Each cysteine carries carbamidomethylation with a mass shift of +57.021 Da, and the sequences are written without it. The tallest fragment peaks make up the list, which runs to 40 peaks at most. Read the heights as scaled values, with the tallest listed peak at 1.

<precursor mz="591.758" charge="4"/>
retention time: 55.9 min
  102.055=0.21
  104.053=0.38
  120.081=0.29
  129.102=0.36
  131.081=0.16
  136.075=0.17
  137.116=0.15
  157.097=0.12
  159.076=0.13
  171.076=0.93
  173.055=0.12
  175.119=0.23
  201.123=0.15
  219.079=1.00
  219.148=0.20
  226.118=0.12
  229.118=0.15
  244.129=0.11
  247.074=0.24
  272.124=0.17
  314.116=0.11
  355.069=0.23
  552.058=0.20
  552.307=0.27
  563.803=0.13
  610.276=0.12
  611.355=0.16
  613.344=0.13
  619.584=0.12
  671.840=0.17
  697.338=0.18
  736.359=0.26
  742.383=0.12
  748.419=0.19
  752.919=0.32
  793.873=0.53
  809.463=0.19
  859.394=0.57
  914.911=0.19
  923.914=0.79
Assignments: 219.079 [a2], 923.914 [y14^2+], 859.394 [y13^2+], 793.873 [y12^2+], 104.053 [M immonium], 129.102 [GV-CO internal], 120.081 [F immonium], 736.359 [y11^2+], 247.074 [b2], 175.119 [y1], 102.055 [E immonium], 914.911 [y14-H2O^2+], 671.840 [y10^2+], 136.075 [Y immonium], 272.124 [DGV internal], 229.118 [VE internal], 201.123 [VE-CO internal], 563.803 [y8^2+], 613.344 [y4], 173.055 [DG internal], 157.097 [GV internal], 742.383 [y5]
Candidate: DMDGVEMDETDREVEYFKR 0.99
Modified residues: none
Theoretical neutral mass: 2363.0046 Da
Bonds covered: 10 of 18
Source protein: Protein FAM193B (FAM193B, Q96PV7)
Residues: 853-871
Protein's organism: Homo sapiens
Order not fixed by the main ion series: D1-M2, D3-V5, T10-D11, R12-V14, Y16-K18

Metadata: Source species: Homo sapiens. Conditions of this sample: extract: whole proteome; method: triplex SILAC (light/medium/heavy), basic reversed-phase fractionation, Q Exactive; silac mix: light lenalidomide 1 uM, medium lenalidomide 10 uM, heavy DMSO; fraction: 10. Proteins were subjected to digestion with trypsin. Fragmentation | HCD.